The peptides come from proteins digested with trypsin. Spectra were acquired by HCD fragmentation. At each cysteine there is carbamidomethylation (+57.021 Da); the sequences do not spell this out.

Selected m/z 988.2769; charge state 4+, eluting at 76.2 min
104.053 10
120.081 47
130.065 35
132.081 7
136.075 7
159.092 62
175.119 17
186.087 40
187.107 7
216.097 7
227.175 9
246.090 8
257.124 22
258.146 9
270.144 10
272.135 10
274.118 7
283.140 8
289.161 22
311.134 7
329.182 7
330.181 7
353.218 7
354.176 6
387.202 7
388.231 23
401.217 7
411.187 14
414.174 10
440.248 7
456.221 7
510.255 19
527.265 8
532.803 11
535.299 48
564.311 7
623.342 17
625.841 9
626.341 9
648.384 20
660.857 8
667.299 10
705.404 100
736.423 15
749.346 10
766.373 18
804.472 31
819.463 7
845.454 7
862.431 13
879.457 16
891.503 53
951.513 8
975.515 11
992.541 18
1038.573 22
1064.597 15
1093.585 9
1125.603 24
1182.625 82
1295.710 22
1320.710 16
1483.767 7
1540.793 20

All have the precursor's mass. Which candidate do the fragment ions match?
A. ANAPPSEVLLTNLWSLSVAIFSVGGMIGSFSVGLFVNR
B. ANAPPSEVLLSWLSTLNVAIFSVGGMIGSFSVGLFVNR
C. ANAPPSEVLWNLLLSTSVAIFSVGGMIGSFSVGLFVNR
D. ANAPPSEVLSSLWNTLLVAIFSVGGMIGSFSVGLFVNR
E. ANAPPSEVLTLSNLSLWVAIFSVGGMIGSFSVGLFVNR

Result: A, ANAPPSEVLLTNLWSLSVAIFSVGGMIGSFSVGLFVNR.

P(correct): 99%
Assigned peaks: 175.12 y1; 289.16 y2; 388.23 y3; 535.30 y4; 648.38 y5; 705.40 y6; 804.47 y7; 891.50 y8; 1038.57 y9; 1125.60 y10; 1182.63 y11; 1295.71 y12; 1483.77 y14; 1540.79 y15; 186.09 b2; 257.12 b3; 354.18 b4; 667.30 b7; 766.37 b8; 879.46 b9; 992.54 b10; 1093.59 b11; 1320.71 b13; 272.14 y2-NH3; 749.35 b8-NH3; 862.43 b9-NH3; 975.52 b10-NH3; 187.11 int SV; 216.10 int TN; 227.18 int LL; 246.09 int GGM; 258.15 int SVA; 274.12 int WS; 283.14 int NAP; 329.18 int LTN; 387.20 int LWS; 411.19 int PPSE; 510.26 int PPSEV; 623.34 int PPSEVL; 104.05 immonium M; 120.08 immonium F; 159.09 immonium W